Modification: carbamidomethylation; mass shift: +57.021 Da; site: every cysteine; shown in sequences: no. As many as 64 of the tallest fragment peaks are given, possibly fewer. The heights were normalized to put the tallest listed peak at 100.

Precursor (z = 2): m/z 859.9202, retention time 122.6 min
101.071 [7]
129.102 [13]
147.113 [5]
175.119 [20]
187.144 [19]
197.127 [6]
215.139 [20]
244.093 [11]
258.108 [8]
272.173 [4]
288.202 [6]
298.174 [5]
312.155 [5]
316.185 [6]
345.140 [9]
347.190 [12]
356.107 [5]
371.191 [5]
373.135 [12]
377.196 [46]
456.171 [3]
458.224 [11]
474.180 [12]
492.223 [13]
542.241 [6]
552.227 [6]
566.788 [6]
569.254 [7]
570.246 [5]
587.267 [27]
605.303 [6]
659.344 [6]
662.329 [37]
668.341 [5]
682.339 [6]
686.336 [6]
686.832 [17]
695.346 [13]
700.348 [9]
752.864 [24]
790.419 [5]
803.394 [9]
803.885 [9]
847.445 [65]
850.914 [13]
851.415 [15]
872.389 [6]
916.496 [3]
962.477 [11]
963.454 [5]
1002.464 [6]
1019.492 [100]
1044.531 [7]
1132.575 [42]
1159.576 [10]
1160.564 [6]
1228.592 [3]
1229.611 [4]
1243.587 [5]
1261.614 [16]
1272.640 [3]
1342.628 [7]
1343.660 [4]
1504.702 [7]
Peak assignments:
y(1)	175.119
y(3)	377.196
y(4)	492.223
y(5)	605.303
y(6)	662.329
y(7)	790.419
y(8)	847.445
y(9)	962.477
y(10)	1019.492
y(11)	1132.575
y(11)(2+)	566.788
y(12)	1261.614
y(13)(2+)	695.346
y(14)	1504.702
y(14)(2+)	752.864
b(2)	215.139
b(4)	458.224
b(5)	587.267
b(6)	700.348
b(8)	872.389
b(13)	1342.628
y(10)-NH3	1002.464
y(13)-H2O(2+)	686.336
y(13)-NH3(2+)	686.832
b(2)-H2O	197.127
b(3)-H2O	312.155
b(5)-H2O	569.254
b(5)-NH3	570.246
b(6)-H2O	682.339
a(2)	187.144
prec-H2O(2+)	850.914
prec-NH3(2+)	851.415
DQ internal	244.093
QE internal	258.108
TDQ internal	345.140
QEI internal	371.191
DQE internal	373.135
TDQE internal	474.180
immonium Q	101.071
Peptide: LTDQEIGDGKGLDMAR
P(correct): 99%
Close rivals: none in contention
Modifications: none; Calculated mass: 1717.8305 Da; Backbone bonds with an ion: 13 of 15; From protein: Brefeldin A-inhibited guanine nucleotide-exchange protein 2 (ARFGEF2, Q9Y6D5); Location: 596-611; Organism: Homo sapiens; Stretches of unproven order: L1-T2, M14-A15

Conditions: Sample species: Homo sapiens. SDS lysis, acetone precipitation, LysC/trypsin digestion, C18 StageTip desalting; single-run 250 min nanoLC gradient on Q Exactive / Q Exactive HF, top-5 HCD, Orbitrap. Conditions of this sample: material: cell line; strain: PEO4. Digestion: trypsin. The data were collected using HCD fragmentation.